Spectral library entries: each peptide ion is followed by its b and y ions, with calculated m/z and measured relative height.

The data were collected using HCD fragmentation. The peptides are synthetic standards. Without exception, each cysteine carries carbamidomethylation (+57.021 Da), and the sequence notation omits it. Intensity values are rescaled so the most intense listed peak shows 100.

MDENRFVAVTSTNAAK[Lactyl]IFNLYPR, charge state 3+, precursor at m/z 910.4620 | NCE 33
(175.119,37) y1
(247.075,12) b2
(272.172,71) y2
(376.117,29) b3
(405.219,3) y6^2
(435.235,74) y3
(490.160,6) b4
(548.319,19) y4
(662.362,45) y5
(809.430,100) y6
(963.435,11) b8

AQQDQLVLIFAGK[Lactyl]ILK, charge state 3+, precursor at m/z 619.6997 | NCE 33
(147.113,15) y1
(200.103,12) b2
(260.197,13) y2
(328.162,3) b3
(373.281,12) y3
(424.766,6) y7^2
(443.188,6) b4
(571.247,17) b5
(573.397,6) y4
(587.384,2) y10^2
(630.419,56) y5
(684.331,47) b6
(701.456,65) y6
(783.400,34) b7
(848.524,100) y7
(896.484,23) b8
(961.608,34) y8
(1009.568,10) b9
(1074.692,32) y9
(1173.760,4) y10

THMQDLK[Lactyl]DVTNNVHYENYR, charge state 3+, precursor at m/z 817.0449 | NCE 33
(175.119,100) y1
(239.114,35) b2
(370.154,16) b3
(441.199,16) y6^2
(452.225,8) y3
(521.237,8) b8^2
(547.754,12) y8^2
(581.268,13) y4
(613.240,10) b5
(726.324,12) b6
(744.331,24) y5
(784.872,28) b13^2
(881.390,20) y6
(999.455,80) b16^2
(1041.467,19) b8

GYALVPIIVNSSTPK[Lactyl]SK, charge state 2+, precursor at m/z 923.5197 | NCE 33
(147.113,6) y1
(221.092,19) b2
(234.145,2) y2
(292.129,86) b3
(405.213,31) b4
(504.282,5) b5
(531.314,39) y4
(632.361,8) y5
(671.882,6) y12^2
(719.393,7) y6
(806.425,12) y7
(920.468,17) y8
(1019.537,18) y9
(1132.621,15) y10
(1245.705,3) y11
(1342.758,100) y12
(1441.826,8) y13

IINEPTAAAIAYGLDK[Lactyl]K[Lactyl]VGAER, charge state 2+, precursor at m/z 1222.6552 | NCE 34
(175.119,46) y1
(227.175,31) b2
(304.162,8) y2
(341.218,32) b3
(432.220,38) y4
(470.261,15) b4
(531.289,18) y5
(731.405,17) y6
(931.521,71) y7
(1046.548,18) y8
(1159.632,11) y9
(1216.653,66) y10
(1379.717,56) y11
(1450.754,100) y12
(1563.838,43) y13
(1634.875,49) y14
(1705.912,33) y15
(1776.949,12) y16
(1975.049,27) y18

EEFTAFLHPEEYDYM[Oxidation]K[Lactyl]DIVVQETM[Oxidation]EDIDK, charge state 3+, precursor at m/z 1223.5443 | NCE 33
(147.113,59) y1
(259.092,75) b2
(262.140,69) y2
(490.251,56) y4
(766.329,60) y6
(975.457,58) b8
(996.419,86) y8
(1124.478,100) y9
(1223.543,83) b19^2
(1223.546,83) y10
(1322.614,87) y11

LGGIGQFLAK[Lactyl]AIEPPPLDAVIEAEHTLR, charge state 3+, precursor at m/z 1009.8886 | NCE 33
(171.113,3) b2
(175.119,8) y1
(228.134,8) b3
(288.203,3) y2
(341.218,3) b4
(389.251,3) y3
(398.240,1) b5
(484.762,2) y8^2
(526.298,14) b6
(526.310,14) y4
(529.306,2) b10^2
(564.824,2) b11^2
(655.352,8) y5
(673.367,7) b7
(726.389,21) y6
(732.396,13) y13^2
(780.923,72) y14^2
(786.451,6) b8
(829.449,100) y15^2
(855.432,21) y7
(857.488,7) b9
(893.970,2) y16^2
(945.522,4) b18^2
(950.512,1) y17^2
(968.516,35) y8
(1030.575,2) b20^2
(1057.604,9) b10
(1067.584,18) y9
(1121.608,1) y20^2
(1128.641,13) b11
(1138.621,25) y10
(1241.725,4) b12
(1253.648,17) y11
(1366.733,6) y12
(1370.768,6) b13
(1463.785,35) y13
(1560.838,24) y14
(1657.891,31) y15
(1786.933,3) y16
(1900.017,1) y17

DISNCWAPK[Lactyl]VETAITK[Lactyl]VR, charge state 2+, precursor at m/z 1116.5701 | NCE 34
(175.119,30) y1
(229.118,15) b2
(274.187,4) y2
(316.150,7) b3
(575.351,8) y4
(688.435,5) y5
(759.472,5) y6
(860.520,8) y7
(989.563,18) y8
(1088.631,8) y9
(1385.800,100) y11
(1456.837,25) y12

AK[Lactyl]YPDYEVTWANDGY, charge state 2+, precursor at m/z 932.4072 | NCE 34
(182.081,33) y1
(239.103,19) y2
(272.160,100) b2
(354.130,13) y3
(435.224,36) b3
(468.173,13) y4
(539.210,15) y5
(570.266,4) b9^2
(647.304,10) b5
(725.289,7) y6
(810.367,7) b6
(826.337,4) y7
(939.409,13) b7

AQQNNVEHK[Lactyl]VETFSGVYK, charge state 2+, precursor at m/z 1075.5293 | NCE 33
(147.113,39) y1
(200.103,32) b2
(310.176,100) y2
(328.162,19) b3
(409.245,10) y3
(442.204,6) b4
(466.266,28) y4
(553.298,37) y5
(556.247,12) b5
(561.270,3) b9^2
(610.805,3) b10^2
(655.316,13) b6
(675.326,4) b11^2
(683.854,2) y11^2
(700.366,13) y6
(725.850,3) b12^2
(784.358,3) b7
(801.414,21) y7
(921.417,16) b8
(930.457,19) y8
(1029.525,19) y9
(1121.533,23) b9
(1220.602,21) b10
(1229.641,17) y10
(1349.644,13) b11
(1366.700,14) y11
(1450.692,4) b12
(1495.743,11) y12
(1597.760,4) b13

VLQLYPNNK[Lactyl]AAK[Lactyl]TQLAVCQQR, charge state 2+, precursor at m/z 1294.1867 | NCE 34
(175.119,17) y1
(213.160,23) b2
(303.178,6) y2
(341.218,100) b3
(431.236,5) y3
(454.302,11) b4

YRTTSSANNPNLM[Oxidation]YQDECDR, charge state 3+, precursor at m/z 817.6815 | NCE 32
(175.119,65) y1
(320.172,10) b2
(441.209,4) b8^2
(498.231,12) b9^2
(522.267,7) b4
(546.757,11) b10^2
(603.779,5) b11^2
(660.321,16) b12^2
(767.368,7) b7
(881.411,31) b8
(995.454,100) b9
(1001.434,5) b17^2
(1092.507,6) b10
(1206.550,12) b11
(1245.487,5) y9
(1319.634,5) b12

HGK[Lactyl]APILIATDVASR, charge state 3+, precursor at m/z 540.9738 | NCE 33
(175.119,13) y1
(195.088,3) b2
(198.106,2) b3^2
(233.624,6) b4^2
(262.151,4) y2
(282.150,34) b5^2
(324.669,2) y6^2
(333.188,15) y3
(338.692,20) b6^2
(395.204,16) b3
(395.235,12) b7^2
(432.257,49) y4
(451.777,3) b8^2
(466.241,77) b4
(487.295,1) b9^2
(547.283,32) y5
(563.294,8) b5
(648.331,70) y6
(676.378,73) b6
(719.368,100) y7
(789.462,97) b7
(832.452,46) y8
(902.546,9) b8
(945.536,21) y9
(973.583,2) b9
(1058.620,1) y10
(1189.658,1) b11